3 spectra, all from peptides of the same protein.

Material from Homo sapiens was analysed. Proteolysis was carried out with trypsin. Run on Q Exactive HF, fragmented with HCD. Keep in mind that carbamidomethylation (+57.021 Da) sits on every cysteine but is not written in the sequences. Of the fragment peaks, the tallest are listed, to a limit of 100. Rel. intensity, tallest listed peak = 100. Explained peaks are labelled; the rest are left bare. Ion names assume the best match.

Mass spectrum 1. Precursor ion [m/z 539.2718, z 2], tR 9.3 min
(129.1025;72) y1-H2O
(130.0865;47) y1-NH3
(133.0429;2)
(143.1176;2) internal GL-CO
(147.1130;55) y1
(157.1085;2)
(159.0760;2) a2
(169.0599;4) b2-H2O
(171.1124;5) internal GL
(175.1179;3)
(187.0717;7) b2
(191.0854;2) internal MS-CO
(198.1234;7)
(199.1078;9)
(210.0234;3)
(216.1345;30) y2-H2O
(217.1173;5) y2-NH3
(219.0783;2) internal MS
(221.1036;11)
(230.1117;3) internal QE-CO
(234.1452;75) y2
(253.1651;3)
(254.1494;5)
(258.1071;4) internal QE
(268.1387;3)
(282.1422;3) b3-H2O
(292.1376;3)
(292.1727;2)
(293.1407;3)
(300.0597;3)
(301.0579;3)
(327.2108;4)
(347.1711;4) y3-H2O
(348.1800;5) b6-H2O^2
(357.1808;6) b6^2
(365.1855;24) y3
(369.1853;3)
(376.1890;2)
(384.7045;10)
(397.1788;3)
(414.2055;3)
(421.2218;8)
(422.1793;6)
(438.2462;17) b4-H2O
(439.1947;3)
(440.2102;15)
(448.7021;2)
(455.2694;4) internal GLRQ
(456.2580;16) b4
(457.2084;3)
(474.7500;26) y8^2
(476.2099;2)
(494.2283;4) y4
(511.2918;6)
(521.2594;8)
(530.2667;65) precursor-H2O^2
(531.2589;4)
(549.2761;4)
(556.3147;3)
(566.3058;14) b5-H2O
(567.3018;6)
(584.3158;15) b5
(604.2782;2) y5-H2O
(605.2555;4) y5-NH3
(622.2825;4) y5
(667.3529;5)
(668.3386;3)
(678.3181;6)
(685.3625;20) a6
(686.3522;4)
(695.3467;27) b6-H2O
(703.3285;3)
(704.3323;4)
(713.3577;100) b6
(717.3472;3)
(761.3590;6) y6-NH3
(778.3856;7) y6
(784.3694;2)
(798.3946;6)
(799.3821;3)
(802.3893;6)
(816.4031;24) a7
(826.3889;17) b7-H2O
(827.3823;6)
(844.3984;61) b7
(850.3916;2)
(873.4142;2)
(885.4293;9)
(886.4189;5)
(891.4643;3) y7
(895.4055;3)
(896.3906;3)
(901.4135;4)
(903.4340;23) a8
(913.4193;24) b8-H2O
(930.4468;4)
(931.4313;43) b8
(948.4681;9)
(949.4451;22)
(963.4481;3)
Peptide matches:
#1 EGLRQEMSK - confident

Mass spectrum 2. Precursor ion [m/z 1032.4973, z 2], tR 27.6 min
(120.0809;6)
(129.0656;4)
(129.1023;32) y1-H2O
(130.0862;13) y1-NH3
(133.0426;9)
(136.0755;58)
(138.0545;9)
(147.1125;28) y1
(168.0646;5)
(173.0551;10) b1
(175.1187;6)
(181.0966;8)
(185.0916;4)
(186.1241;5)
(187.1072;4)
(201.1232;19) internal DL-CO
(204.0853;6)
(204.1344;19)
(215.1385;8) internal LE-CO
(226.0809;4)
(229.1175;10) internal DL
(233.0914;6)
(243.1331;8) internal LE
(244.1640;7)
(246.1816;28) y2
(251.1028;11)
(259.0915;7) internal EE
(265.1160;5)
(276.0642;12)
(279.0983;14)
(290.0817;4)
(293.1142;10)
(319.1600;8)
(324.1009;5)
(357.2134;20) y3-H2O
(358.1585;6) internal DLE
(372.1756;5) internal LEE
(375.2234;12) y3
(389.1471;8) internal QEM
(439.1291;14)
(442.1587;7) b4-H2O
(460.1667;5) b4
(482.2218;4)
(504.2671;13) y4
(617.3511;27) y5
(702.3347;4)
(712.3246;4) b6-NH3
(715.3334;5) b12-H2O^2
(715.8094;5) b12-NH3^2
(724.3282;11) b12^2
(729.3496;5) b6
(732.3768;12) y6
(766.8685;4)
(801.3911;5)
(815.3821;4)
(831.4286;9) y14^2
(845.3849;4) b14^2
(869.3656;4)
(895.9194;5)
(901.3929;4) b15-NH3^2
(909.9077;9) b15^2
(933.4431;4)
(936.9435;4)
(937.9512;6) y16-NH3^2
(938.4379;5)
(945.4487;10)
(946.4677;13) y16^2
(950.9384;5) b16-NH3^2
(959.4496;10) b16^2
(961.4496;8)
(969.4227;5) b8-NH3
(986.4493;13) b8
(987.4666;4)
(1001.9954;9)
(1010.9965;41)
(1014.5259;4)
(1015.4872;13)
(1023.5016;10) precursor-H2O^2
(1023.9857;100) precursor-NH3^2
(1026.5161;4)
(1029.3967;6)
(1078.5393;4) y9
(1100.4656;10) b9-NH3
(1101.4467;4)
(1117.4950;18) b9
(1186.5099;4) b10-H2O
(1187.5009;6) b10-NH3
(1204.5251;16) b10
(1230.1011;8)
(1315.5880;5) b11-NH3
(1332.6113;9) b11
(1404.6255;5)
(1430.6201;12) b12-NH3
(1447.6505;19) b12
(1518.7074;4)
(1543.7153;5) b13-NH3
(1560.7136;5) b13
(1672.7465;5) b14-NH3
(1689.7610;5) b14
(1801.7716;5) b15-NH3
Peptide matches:
#1 [Carbamyl]-ETEGLRQEMSKDLEEVK - probable

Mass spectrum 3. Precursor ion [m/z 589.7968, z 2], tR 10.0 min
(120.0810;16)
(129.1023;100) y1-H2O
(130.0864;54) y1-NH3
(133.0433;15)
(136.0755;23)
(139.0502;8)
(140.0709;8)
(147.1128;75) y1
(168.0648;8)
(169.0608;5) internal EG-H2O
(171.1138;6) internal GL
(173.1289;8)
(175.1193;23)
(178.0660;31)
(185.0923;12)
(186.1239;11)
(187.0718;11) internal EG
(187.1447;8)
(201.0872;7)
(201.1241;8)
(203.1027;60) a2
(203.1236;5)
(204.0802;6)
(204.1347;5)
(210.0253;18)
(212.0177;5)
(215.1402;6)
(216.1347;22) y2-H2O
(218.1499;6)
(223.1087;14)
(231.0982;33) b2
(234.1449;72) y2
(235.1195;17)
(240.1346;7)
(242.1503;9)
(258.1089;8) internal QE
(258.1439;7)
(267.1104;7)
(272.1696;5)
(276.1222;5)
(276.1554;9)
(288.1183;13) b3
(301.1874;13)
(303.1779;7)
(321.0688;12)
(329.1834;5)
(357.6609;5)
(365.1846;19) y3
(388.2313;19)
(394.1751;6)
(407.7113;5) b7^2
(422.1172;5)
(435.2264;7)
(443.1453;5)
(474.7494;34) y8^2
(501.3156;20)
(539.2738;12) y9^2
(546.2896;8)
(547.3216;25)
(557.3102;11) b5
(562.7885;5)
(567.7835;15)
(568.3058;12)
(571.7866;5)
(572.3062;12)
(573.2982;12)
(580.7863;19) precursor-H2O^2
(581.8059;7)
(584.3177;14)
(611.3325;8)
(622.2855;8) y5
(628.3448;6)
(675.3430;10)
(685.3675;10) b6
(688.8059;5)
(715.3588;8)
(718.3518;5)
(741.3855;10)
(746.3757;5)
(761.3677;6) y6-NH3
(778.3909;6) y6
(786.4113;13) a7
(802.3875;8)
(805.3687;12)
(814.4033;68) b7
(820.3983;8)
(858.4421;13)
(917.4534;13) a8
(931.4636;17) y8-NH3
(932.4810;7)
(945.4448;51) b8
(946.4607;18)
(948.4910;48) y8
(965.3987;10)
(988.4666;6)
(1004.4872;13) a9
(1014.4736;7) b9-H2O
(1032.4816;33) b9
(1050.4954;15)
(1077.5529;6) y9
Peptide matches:
#1 TEGLRQEMSK - confident

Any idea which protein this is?
Apolipoprotein A-I (APOA1, P02647).

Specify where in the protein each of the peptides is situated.
ETEGLRQEMSKDLEEVK (102-118), TEGLRQEMSK (103-112), EGLRQEMSK (104-112).

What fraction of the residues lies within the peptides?
Covered: 17 of 267 residues = 6%.